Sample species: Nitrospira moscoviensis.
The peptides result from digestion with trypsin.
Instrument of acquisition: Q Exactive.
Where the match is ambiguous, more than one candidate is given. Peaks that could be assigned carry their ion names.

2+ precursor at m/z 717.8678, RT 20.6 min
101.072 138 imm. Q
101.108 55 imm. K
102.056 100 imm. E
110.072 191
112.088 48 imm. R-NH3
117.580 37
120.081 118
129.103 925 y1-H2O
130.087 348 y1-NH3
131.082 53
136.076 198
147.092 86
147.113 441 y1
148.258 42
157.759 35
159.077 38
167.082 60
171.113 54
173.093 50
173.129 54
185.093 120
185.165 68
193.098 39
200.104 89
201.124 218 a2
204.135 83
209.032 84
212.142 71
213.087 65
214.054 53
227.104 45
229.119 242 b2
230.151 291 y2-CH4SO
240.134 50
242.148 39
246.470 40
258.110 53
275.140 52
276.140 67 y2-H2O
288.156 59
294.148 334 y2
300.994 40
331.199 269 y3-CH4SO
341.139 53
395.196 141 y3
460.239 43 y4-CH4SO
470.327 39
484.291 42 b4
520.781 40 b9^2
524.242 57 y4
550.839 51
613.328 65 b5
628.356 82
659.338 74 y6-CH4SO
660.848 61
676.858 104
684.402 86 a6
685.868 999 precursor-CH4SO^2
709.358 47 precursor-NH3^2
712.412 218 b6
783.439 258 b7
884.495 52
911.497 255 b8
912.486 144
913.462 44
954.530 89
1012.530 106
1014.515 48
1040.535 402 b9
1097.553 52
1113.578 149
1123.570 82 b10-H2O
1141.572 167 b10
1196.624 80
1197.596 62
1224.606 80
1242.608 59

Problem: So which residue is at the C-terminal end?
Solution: K, lysine.

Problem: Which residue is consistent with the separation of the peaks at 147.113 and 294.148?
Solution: The interval measures 147.035 and matches methionine (M) with oxidation, residue mass 147.035.

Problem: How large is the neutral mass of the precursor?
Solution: The value is 1433.721 Da, the product of (m/z − 1.00728) and 2.

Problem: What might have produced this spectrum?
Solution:
* DLVREVAQETM(ox)K (0.99)

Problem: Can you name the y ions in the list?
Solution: y1, y2, y3 and y4.

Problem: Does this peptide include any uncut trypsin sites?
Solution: 1, located after R4.